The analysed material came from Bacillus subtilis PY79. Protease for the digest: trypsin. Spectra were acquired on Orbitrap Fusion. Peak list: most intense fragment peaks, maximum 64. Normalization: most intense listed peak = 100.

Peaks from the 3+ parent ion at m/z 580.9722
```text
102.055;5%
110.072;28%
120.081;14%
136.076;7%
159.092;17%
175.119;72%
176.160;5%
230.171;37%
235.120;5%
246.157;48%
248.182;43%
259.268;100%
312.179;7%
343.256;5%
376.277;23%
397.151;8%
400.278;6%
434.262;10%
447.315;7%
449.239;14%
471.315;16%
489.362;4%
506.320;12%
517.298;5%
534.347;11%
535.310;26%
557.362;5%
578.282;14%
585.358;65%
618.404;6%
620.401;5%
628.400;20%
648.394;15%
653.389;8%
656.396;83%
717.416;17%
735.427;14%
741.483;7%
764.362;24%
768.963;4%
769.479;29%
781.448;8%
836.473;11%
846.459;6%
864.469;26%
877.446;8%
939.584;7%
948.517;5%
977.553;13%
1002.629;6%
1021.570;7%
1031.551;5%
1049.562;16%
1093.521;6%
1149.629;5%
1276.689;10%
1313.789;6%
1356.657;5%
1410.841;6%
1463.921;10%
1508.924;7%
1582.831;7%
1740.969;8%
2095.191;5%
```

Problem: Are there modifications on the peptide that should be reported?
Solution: Yes. To report: a TMT 6/10/11-plex tag on the N-terminus.

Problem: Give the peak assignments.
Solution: 175.12 is y1, 230.17 is whole tag, 110.07 is H immonium, 535.31 is b3, 864.47 is b6, 764.36 is y5, 717.42 is b5-H2O, 159.09 is W immonium, 648.39 is b4, 735.43 is b5, 578.28 is y4, 449.24 is y3, 120.08 is F immonium, 977.55 is b7, 836.47 is a6, 434.26 is b2, 877.45 is y6, 312.18 is y2, 846.46 is b6-H2O, 1093.52 is y8, 102.06 is E immonium, 620.40 is a4, 517.30 is b3-H2O

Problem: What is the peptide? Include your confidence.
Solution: [+229.1629]-GFTLSELWEHHR
Match probability: 0.99
Runners-up: n/a

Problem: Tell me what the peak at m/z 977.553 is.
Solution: m/z 977.553 is labelled b7, which refers to the first 7 residues (GFTLSEL), charge 1+.

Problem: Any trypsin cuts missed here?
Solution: None.